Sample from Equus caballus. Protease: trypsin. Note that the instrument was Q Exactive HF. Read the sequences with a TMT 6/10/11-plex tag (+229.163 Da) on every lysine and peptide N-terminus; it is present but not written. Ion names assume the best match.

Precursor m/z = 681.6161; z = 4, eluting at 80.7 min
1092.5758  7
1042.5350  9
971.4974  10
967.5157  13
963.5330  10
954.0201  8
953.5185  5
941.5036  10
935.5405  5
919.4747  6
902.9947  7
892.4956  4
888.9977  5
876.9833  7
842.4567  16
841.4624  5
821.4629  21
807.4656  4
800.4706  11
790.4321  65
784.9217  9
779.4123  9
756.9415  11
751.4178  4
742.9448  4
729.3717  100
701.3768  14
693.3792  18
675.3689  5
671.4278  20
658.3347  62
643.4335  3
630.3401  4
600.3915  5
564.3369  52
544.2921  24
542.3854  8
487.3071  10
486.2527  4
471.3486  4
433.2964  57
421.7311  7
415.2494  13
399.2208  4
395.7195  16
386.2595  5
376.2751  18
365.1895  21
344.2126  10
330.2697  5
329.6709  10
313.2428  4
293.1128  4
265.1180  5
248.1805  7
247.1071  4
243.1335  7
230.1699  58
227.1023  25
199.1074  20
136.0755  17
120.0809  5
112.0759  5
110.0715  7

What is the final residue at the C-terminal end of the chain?
Lysine, written K.

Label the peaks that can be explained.
b5 729.3717
y5 790.4321
b4 658.3347
cleaved tag 230.1699
y2 433.2964
y3 564.3369
internal-EP 227.1023
b3 544.2921
b11^2 821.4629
internal-EP-CO 199.1074
internal-EALK 671.4278
y4 693.3792
y1 376.2751
immonium Y 136.0755
b6 842.4567
y5^2 395.7195
a5 701.3768
b2 415.2494
b13^2 967.5157
b10^2 756.9415
b1 344.2126
b7 971.4974
internal-KE 487.3071
y12^2 941.5036
internal-KEYE 779.4123
b8 1042.5350
y9^2 784.9217
internal-ALK 542.3854
b12^2 902.9947
y11^2 876.9833
internal-IE 243.1335
y6 919.4747
y10^2 841.4624
internal-LKE 600.3915
y4-H2O 675.3689
internal-EY-CO 265.1180
internal-LK 471.3486
a4 630.3401
internal-EY 293.1128

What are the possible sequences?
NAENAIEALKEYEPEMGK
Assignment confidence: 0.99
Close rivals: -

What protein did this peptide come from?
Calcium-transporting ATPase (ATP2A2, Q257U4), residues 111 to 128 (shared; other genes: 1).

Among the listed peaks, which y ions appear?
y1, y2, y3, y4, y5, y6, y9, y10, y11 and y12.